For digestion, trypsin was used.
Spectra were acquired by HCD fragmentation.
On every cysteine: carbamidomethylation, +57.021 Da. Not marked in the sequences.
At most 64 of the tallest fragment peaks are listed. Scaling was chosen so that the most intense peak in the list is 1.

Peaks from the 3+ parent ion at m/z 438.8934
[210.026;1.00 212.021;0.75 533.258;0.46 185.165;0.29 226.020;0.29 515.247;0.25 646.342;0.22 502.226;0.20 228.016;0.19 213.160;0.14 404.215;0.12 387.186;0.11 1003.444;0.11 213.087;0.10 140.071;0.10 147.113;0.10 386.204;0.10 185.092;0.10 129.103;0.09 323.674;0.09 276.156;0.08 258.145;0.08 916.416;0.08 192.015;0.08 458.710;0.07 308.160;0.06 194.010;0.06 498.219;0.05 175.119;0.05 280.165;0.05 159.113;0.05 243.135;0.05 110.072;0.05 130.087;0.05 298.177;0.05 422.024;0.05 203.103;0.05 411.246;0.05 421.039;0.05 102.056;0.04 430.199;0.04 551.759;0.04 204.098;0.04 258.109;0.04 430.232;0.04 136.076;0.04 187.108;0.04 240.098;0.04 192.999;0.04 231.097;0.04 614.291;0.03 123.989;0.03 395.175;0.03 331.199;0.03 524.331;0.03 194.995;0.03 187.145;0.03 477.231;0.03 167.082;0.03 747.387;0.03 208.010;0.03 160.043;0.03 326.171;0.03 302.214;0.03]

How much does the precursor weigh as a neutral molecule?
1313.658 Da. Working: subtract the proton mass 1.00728 from the m/z, then multiply by 3.

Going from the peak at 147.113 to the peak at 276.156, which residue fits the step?
Difference 129.043, in line with glutamate (E) (residue mass 129.043).

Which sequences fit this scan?
VLVSGGSTHNSEK - 99%

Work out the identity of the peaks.
102.056 is immonium E; 110.072 is immonium H; 129.103 is y1-H2O; 130.087 is y1-NH3; 147.113 is y1; 185.165 is a2; 213.160 is b2; 258.145 is y2-H2O; 276.156 is y2; 430.199 is y8 2+; 458.710 is y9 2+; 477.231 is y4; 502.226 is y10 2+; 551.759 is y11 2+; 614.291 is y5; 916.416 is y9; 1003.444 is y10
Likely co-fragmented peptide: ETIEQEK (2+, m/z 438.72): 231.097 is b2; 404.215 is y3; 533.258 is y4; 646.342 is y5; 747.387 is y6